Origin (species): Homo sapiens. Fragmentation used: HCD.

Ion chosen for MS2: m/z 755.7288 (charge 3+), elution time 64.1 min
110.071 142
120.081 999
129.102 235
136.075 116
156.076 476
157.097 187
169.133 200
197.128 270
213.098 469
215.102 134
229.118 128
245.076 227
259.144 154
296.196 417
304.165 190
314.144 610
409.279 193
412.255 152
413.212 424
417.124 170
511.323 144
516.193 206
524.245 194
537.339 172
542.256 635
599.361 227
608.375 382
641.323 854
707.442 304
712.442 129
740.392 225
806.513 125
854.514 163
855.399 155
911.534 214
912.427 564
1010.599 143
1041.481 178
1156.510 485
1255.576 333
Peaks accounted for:
156.076	y1
213.098	y2
314.144	y3
413.212	y4
542.256	y5
641.323	y6
740.392	y7
1041.481	y10
1156.510	y11
1255.576	y12
157.097	b2
304.165	b3
712.442	b7
911.534	b9
1010.599	b10
524.245	y5-18
129.102	a2
169.133	internal PV-28
197.128	internal PV
215.102	internal VD
229.118	internal VE
245.076	internal DE
296.196	internal PVV
409.279	internal PVVI
412.255	internal VIQA
417.124	internal DEGD
537.339	internal PVVIQ
608.375	internal PVVIQA
110.071	imm(H)
120.081	imm(F)
Candidates, best first:
1) GVFPVVIQAVVDEGDVVEVTGH	confident, 99%
Calculated monoisotopic mass: 2264.1689 Da
Precursor error: -1.9 ppm
Backbone bonds with an ion: 14 of 21
Protein's organism: Homo sapiens
Neutral mass: 2264.165 Da
Stretches of unproven order: G1-V2, P4-I7, Q8-A9, E13-D15